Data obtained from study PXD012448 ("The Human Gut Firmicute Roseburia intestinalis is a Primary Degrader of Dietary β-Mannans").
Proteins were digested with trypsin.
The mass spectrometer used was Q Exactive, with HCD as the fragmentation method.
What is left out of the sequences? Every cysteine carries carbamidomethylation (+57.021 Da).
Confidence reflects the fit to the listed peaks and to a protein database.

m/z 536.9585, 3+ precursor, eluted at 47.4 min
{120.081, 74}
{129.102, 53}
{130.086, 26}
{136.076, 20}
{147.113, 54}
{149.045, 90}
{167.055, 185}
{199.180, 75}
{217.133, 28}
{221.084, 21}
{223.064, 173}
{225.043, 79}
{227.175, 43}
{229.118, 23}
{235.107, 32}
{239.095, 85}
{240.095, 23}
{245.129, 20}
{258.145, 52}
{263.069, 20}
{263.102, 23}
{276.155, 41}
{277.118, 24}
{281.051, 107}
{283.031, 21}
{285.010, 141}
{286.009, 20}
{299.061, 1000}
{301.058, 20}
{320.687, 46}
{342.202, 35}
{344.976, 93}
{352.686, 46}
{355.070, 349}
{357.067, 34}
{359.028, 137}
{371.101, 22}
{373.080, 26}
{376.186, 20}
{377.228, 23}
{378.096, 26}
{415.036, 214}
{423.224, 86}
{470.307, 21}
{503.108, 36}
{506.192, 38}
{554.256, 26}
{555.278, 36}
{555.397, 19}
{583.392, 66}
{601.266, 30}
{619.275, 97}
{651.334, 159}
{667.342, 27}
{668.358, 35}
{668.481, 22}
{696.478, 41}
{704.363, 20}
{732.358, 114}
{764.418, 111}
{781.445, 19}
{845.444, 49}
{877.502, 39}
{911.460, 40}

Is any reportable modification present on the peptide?
Yes. Reportable: oxidation on M1.

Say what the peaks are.
120.081 is imm. F | 129.102 is y1-H2O+ | 130.086 is y1-NH3+ | 147.113 is y1+ | 258.145 is y2-H2O+ | 263.069 is b2+ | 276.155 is y2+ | 342.202 is ILD internal | 376.186 is LDF internal | 378.096 is b3+ | 423.224 is y3+ | 506.192 is b4+ | 555.278 is b5-CH4SO+ | 601.266 is b5-H2O+ | 619.275 is b5+ | 651.334 is y5+ | 668.358 is b6-CH4SO+ | 704.363 is a6+ | 732.358 is b6+ | 764.418 is y6+ | 781.445 is b7-CH4SO+ | 845.444 is b7+ | 877.502 is y7+

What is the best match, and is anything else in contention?
M[Oxidation]DDKLIIILDFEK
Posterior probability: 99%
Likely also present: RITVIIPFLYESR (3+), giving 470.307 is b4+ | 554.256 is y4+ | 583.392 is b5+ | 667.342 is y5+ | 696.478 is b6+ | 911.460 is y7+